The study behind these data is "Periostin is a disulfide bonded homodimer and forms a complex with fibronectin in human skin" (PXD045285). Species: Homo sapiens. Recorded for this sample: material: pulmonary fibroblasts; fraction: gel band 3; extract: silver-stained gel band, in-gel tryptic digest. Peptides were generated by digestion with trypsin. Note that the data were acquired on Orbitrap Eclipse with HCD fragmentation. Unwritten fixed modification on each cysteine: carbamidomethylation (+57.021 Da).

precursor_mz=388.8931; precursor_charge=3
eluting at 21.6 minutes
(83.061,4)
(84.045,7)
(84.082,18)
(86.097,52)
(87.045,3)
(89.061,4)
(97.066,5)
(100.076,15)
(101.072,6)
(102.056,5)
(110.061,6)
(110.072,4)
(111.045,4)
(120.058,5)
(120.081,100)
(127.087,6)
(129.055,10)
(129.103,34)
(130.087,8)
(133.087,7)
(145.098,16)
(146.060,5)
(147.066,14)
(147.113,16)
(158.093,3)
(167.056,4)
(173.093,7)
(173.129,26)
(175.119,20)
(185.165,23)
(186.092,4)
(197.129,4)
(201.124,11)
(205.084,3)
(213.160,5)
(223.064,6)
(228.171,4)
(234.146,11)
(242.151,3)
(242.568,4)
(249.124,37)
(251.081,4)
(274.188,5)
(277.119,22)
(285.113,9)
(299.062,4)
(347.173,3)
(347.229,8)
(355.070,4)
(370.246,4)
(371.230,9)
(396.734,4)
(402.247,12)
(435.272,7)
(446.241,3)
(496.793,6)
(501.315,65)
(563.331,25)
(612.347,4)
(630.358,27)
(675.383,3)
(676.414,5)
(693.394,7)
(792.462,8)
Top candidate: ATSIVKW(diox)ISK
Est. probability: 75%
Close rivals: none of these (25%)
Observed mass: 1163.657 Da
What each peak is:
(83.061,4) <?>
(84.045,7) <?>
(84.082,18) <imm. K-NH3>
(86.097,52) <imm. L/I>
(87.045,3) <?>
(89.061,4) <?>
(97.066,5) <?>
(100.076,15) <?>
(101.072,6) <?>
(102.056,5) <?>
(110.061,6) <?>
(110.072,4) <?>
(111.045,4) <?>
(120.058,5) <?>
(120.081,100) <?>
(127.087,6) <?>
(129.055,10) <?>
(129.103,34) <y1-H2O+>
(130.087,8) <y1-NH3+>
(133.087,7) <?>
(145.098,16) <a2+>
(146.060,5) <?>
(147.066,14) <?>
(147.113,16) <y1+>
(158.093,3) <?>
(167.056,4) <?>
(173.093,7) <b2+>
(173.129,26) <?>
(175.119,20) <?>
(185.165,23) <?>
(186.092,4) <?>
(197.129,4) <?>
(201.124,11) <?>
(205.084,3) <?>
(213.160,5) <?>
(223.064,6) <?>
(228.171,4) <?>
(234.146,11) <y2+>
(242.151,3) <?>
(242.568,4) <?>
(249.124,37) <?>
(251.081,4) <?>
(274.188,5) <?>
(277.119,22) <?>
(285.113,9) <?>
(299.062,4) <?>
(347.173,3) <?>
(347.229,8) <y3+>
(355.070,4) <?>
(370.246,4) <?>
(371.230,9) <?>
(396.734,4) <y6++>
(402.247,12) <?>
(435.272,7) <?>
(446.241,3) <?>
(496.793,6) <y8++>
(501.315,65) <?>
(563.331,25) <?>
(612.347,4) <?>
(630.358,27) <?>
(675.383,3) <y5-H2O+>
(676.414,5) <?>
(693.394,7) <y5+>
(792.462,8) <y6+>